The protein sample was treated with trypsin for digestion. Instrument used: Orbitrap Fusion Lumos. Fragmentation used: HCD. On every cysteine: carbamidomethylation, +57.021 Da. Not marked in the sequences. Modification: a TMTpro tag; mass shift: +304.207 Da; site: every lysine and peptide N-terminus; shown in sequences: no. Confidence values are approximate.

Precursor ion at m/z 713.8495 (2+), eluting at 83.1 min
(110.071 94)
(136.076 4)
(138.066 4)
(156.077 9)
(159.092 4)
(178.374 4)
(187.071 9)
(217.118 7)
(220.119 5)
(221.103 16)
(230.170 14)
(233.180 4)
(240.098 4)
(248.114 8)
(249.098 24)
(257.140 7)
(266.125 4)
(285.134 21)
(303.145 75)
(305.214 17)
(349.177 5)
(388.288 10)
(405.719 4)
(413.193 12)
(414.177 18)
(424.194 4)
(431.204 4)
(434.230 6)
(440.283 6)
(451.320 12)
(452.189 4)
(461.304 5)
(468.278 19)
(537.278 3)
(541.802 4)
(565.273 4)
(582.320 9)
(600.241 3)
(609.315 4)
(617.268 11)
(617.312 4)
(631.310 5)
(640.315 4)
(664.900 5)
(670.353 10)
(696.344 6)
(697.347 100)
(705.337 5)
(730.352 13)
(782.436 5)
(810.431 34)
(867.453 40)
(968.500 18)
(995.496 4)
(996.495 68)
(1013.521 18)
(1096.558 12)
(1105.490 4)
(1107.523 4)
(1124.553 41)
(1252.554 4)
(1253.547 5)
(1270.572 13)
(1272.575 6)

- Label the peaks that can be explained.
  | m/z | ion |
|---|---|
| 303.145 | y2 +HF |
| 431.204 | y3 +Q |
| 617.268 | y5 +GE |
| 730.352 | y6 +L |
| 468.278 | b1 +Y |
| 582.320 | b2 +N |
| 697.347 | b3 +D |
| 810.431 | b4 +L |
| 867.453 | b5 +G |
| 996.495 | b6 +E |
| 1124.553 | b7 +Q |
| 631.310 | b8^2+ +H |
| 285.134 | y2-H2O |
| 413.193 | y3-H2O |
| 414.177 | y3-NH3 |
| 600.241 | y5-NH3 |
| 1107.523 | b7-NH3 |
| 440.283 | a1 |
| 782.436 | a4 |
| 968.500 | a6 |
| 1096.558 | a7 |
| 705.337 | parent-NH3^2+ |
| 187.071 | int GE |
| 266.125 | int QH |
| 452.189 | int GEQH |
| 110.071 | Imm-H |
| 136.076 | Imm-Y |
| 305.214 | tag ion |

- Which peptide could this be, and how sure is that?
  1) YNDLGEQHF (secure)

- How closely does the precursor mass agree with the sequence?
  Theory gives m/z 713.8497; the error is then -0.3 ppm.

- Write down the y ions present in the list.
  y2, y3, y5 and y6.

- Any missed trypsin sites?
  There are none.

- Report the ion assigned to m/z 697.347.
  m/z: 697.347 | Ion: b3 | Description: the first 3 residues (YND), charge 1+